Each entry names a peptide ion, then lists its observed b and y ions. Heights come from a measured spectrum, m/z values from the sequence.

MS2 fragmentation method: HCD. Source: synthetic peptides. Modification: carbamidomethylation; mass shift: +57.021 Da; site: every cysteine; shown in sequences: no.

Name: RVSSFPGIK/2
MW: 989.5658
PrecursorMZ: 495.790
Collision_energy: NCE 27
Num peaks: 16
147.1128 619 y1
260.1969 120 y2
289.1583 10 b5++
317.2183 30 y3
337.6847 40 b6++
366.1954 110 b7++
414.2711 340 y4
417.7396 20 y8++
422.7374 30 b8++
430.2408 40 b4
577.3093 579 b5
674.3621 20 b6
731.3835 999 b7
735.4036 40 y7
834.4720 50 y8
844.4676 769 b8

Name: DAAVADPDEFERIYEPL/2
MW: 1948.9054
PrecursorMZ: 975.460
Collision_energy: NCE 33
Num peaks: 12
132.1019 80 y1
187.0713 410 b2
229.1547 999 y2
258.1085 979 b3
357.1768 270 b4
428.2140 50 b5
543.2409 20 b6
790.4457 40 y6
1066.5568 30 y8
1195.5994 40 y9
1407.6791 160 y11
1522.7061 10 y12

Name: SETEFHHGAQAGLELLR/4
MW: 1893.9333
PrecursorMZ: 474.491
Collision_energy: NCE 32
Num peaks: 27
175.1190 390 y1
201.1472 30 y3++
217.0819 230 b2
288.2030 320 y2
318.1296 40 b3
322.2105 20 y5++
375.4967 60 b10+++
401.2871 659 y3
447.1722 20 b4
463.1936 60 b8++
498.7121 170 b9++
530.3297 999 y4
562.7414 629 b10++
582.8278 20 y11++
598.2599 240 b11++
626.7707 549 b12++
643.4138 180 y5
683.3127 30 b13++
700.4352 130 y6
724.8915 20 y13++
731.2995 30 b6
747.8340 10 b14++
771.4723 50 y7
868.3584 20 b7
925.3799 20 b8
996.4170 90 b9
1252.5342 30 b12

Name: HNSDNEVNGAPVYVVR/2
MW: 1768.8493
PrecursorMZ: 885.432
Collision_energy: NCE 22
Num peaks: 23
175.1190 450 y1
252.1091 999 b2
274.1874 120 y2
373.2558 230 y3
454.1681 380 b4
536.3191 160 y4
697.2536 400 b6
732.4403 979 y6
796.3220 480 b7
803.4774 90 y7
816.9025 709 y15++
860.4988 410 y8
910.3649 270 b8
974.5418 759 y9
1038.4236 739 b10
1073.6102 490 y10
1202.6528 170 y11
1316.6957 460 y12
1397.6080 160 b13
1431.7227 170 y13
1518.7546 929 y14
1595.7449 270 b15
1632.7976 300 y15

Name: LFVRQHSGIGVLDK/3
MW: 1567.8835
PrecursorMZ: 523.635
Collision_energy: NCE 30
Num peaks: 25
147.1128 529 y1
261.1598 210 b2
262.1397 380 y2
322.6976 30 b5++
375.2238 220 y3
391.2270 370 b6++
434.7430 420 b7++
463.2538 430 b8++
474.2922 50 y4
516.3293 70 b4
519.7958 230 b9++
531.3137 480 y5
548.3065 699 b10++
597.8408 500 b11++
605.3386 220 y11++
644.3879 240 b5
654.3828 120 b12++
654.8727 999 y12++
701.4192 350 y7
711.8962 370 b13++
728.4070 849 y13++
781.4468 180 b6
788.4512 370 y8
868.4788 20 b7
925.5002 60 b8

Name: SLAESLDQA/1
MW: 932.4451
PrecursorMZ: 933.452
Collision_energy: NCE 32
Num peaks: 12
201.1234 999 b2
218.1135 250 y2
272.1605 749 b3
333.1405 200 y3
401.2031 440 b4
446.2245 50 y4
488.2351 310 b5
533.2566 100 y5
601.3192 90 b6
662.2991 20 y6
716.3461 120 b7
844.4047 20 b8

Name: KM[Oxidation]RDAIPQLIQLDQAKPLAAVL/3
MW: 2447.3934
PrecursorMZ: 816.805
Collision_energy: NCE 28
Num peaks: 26
132.1019 266 y1
231.1703 433 y2
366.1971 166 b6++
414.7234 67 b7++
478.7527 300 b8++
535.2948 999 b9++
583.3813 133 y6
591.8368 733 b10++
655.8661 699 b11++
711.4763 133 y7
712.4081 300 b12++
731.3868 500 b6
769.9216 233 b13++
833.9509 166 b14++
869.4694 233 b15++
933.5169 266 b16++
956.4982 133 b8
1025.5990 233 y10
1038.5853 67 b18++
1069.5823 166 b9
1074.1039 133 b19++
1109.6224 699 b20++
1138.6830 166 y11
1159.1566 100 b21++
1182.6664 133 b10
1266.7416 133 y12

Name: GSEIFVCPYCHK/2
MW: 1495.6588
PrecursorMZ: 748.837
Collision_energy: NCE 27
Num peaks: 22
145.0608 70 b2
147.1128 40 y1
274.1034 579 b3
284.1717 90 y2
387.1874 270 b4
432.6782 80 y6++
444.2024 100 y3
482.2124 50 y7++
534.2559 190 b5
555.7466 200 y8++
607.2657 40 y4
612.2886 180 y9++
633.3243 100 b6
676.8099 70 y10++
704.3185 699 y5
720.3259 20 y11++
793.3549 50 b7
864.3491 919 y6
963.4175 719 y7
1110.4860 999 y8
1223.5699 110 y9
1350.5605 20 b11